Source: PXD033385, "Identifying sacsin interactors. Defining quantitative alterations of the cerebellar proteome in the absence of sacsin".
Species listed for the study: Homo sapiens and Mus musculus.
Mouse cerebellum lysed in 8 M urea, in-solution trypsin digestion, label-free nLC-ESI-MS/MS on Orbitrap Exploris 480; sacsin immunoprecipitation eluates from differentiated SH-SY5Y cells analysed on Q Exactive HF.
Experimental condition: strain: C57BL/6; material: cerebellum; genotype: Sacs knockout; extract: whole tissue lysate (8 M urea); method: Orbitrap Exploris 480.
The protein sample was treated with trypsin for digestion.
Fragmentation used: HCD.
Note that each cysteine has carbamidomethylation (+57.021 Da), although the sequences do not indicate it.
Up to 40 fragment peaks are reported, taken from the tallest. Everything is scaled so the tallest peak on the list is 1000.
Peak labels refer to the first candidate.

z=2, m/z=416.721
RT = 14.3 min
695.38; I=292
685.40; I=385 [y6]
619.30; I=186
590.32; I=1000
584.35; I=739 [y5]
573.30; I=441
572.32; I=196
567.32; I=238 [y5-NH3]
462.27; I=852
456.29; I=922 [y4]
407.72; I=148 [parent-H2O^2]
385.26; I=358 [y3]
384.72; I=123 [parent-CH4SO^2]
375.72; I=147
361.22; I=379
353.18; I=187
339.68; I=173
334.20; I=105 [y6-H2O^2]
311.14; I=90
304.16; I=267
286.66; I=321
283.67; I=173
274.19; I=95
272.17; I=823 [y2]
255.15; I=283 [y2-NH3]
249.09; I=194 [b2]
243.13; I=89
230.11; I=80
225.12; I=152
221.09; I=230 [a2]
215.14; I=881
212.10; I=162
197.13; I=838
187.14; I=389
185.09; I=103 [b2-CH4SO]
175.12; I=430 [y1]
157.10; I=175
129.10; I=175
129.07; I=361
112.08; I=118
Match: M[Oxidation]TQALPR
ID confidence: 99%
Mods: oxidation on M1
Monoisotopic mass: 831.4273 Da
Intensity explained: 38%
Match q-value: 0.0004
Neutral mass: 831.427 Da